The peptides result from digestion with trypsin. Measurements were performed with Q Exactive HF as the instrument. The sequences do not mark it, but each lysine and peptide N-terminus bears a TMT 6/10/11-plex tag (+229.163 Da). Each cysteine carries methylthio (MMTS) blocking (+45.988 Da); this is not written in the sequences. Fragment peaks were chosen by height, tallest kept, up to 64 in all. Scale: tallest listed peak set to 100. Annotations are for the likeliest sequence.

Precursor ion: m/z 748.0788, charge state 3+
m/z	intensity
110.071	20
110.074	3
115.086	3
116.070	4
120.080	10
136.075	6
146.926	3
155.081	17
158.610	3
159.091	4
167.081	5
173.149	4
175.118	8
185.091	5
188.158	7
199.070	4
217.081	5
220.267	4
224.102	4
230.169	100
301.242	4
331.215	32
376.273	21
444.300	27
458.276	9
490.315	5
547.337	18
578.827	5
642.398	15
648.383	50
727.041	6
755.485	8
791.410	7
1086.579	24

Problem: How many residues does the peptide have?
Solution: It contains 18 residues.

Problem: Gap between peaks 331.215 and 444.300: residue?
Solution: gap=113.085; residue=leucine or isoleucine (L/I); residue mass=113.084

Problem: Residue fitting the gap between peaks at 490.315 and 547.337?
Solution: Between the peaks lies a gap of 57.022, matching glycine (G), for which the residue mass is 57.021.

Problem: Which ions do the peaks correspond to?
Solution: y1 +K = 376.273, y2 +N = 490.315, y3 +G = 547.337, y4 +T = 648.383, y7(2+) +PGI = 458.276, y10(2+) +PSG = 578.827, b1 +T = 331.215, b2 +L = 444.300, b4 +PT = 642.398, b5 +L = 755.485, b8 +SED = 1086.579, internal GP = 155.081, internal PS-H2O = 167.081, internal PS = 185.091, internal SE-H2O = 199.070, internal SE = 217.081, cleaved tag = 230.169

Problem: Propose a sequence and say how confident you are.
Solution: TLPTLSEDPSGPGITGNK (firm)

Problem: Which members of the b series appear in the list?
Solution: b1, b2, b4, b5 and b8.